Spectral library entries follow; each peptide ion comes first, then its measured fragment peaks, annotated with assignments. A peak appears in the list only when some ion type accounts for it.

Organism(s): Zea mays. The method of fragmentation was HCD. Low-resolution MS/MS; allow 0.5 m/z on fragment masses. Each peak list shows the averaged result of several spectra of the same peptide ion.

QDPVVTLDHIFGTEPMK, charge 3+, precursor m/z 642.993
129.3 55 y1-H2O
147.1 32 y1
226.1 43 b2-H2O
244.1 28 b2
324.1 37 b3-NH3
375.2 100 y3
376.2 25 y3 iso1
588.0 27 y10^2+
637.2 36 precursor-H2O^3+
662.4 28 y6
694.9 66 y12^2+
744.6 62 y13^2+
794.0 30 y14^2+
809.5 67 y7
842.6 68 y15^2+
922.5 31 y8
1174.7 25 y10
Reliability: confident, 99%

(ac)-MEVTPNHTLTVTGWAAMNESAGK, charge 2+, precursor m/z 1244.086
129.2 50 y1-H2O
159.1 34 imm(W)
174.1 29 b1
186.2 29 y2-H2O
204.1 100 y2
275.3 41 y3
303.1 64 b2
362.3 80 y4
402.2 51 b3
491.3 30 y5
503.3 85 b4
605.4 79 y6
736.5 42 y7
807.4 62 y8
808.4 32 y8 iso1
823.5 26 a7
851.5 37 b7
878.6 75 y9 or y17-H2O^2+
952.4 42 b8
953.5 25 b8 iso1
993.1 67 y19^2+
1043.8 29 y20^2+
1064.6 26 y10
1065.6 45 b9
1066.6 26 b9 iso1
1121.7 36 y11
1148.6 25 b10-H2O
1166.7 31 b10
1222.6 99 y12
1223.7 50 y12 iso1
1248.7 28 b11-NH3
1265.7 43 b11
1266.6 28 b11 iso1
1321.8 29 y13
1422.7 63 y14
1535.8 46 y15
1536.9 35 y15 iso1
1636.9 39 y16
1984.9 25 y19
1985.8 27 y19 iso1
Reliability: confident, 99%

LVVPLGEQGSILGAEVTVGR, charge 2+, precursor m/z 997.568
175.2 14 y1
185.2 30 a2
213.2 42 b2
313.3 12 y3-H2O
432.4 16 y4
531.4 14 y5
660.5 12 y6
731.4 13 y7
788.5 57 y8
789.5 11 y8 iso1
842.2 100 y17^2+
891.9 17 y18^2+
901.6 50 y9
902.6 11 y9 iso1
980.6 12 b10
1014.7 19 y10
1101.7 18 y11
1158.7 48 y12
1159.7 16 y12 iso1
1269.8 37 y13-NH3
1270.7 23 y13-NH3 iso1
1286.8 31 y13
1287.9 13 y13 iso1
1415.9 11 y14
1472.9 42 y15
1473.9 17 y15 iso1
1683.0 47 y17
1684.1 21 y17 iso1
Reliability: confident, 99%

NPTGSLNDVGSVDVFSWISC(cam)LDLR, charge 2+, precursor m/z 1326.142
175.2 34 y1
195.2 21 b2-NH3
212.2 15 b2
270.3 16 y2-H2O
288.3 84 y2
313.2 16 b3
403.3 16 y3
440.3 28 b5-NH3
457.3 16 b5
552.5 17 b6-H2O
553.4 20 b6-NH3
570.3 26 b6
676.6 25 y5
756.2 18 y12^2+
763.5 100 y6
764.5 25 y6 iso1
782.5 17 b8-NH3
799.6 36 b8
876.6 50 y7
881.5 24 b9-NH3
898.6 19 b9
1062.7 28 y8
1149.7 54 y9
1296.7 66 y10
1297.7 24 y10 iso1
1395.9 34 y11
1396.8 16 y11 iso1
1510.9 63 y12
1511.9 26 y12 iso1
1609.9 37 y13
1696.8 31 y14
1753.9 57 y15
1754.9 35 y15 iso1
1852.9 20 y16
Reliability: confident, 99%